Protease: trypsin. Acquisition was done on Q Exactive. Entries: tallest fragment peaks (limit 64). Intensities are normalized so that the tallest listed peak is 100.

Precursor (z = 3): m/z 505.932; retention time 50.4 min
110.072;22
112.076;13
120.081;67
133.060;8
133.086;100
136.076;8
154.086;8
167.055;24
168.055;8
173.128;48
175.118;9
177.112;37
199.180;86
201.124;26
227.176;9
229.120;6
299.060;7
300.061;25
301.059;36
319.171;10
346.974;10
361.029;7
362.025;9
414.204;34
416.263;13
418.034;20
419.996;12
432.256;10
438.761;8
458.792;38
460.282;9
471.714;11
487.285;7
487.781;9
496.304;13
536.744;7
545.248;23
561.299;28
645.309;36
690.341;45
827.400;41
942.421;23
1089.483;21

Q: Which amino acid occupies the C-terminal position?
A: Arginine, written R.

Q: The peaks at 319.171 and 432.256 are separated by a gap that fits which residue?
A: The gap amounts to 113.085; the matching residue is leucine or isoleucine (L/I) at residue mass 113.084.

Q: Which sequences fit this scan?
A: LISLFDHEEIGSR
Reliability: 99%

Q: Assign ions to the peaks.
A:
175.118 → y1
319.171 → y3
432.256 → y4
561.299 → y5
690.341 → y6
827.400 → y7
414.204 → y7 2+
942.421 → y8
471.714 → y8 2+
1089.483 → y9
545.248 → y9 2+
645.309 → y11 2+
227.176 → b2
536.744 → y9-NH3 2+
199.180 → a2
173.128 → IS-CO internal
201.124 → IS internal
110.072 → immonium H
120.081 → immonium F

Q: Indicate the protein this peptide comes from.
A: aspartyl aminopeptidase (AFUA_3G08290, Q4WX56, Aspergillus fumigatus), residues 310 to 322.

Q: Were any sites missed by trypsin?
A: The peptide contains none.

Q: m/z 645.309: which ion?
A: m/z 645.309 is assigned as y11 2+, that is, the last 11 residues (SLFDHEEIGSR), charge 2+.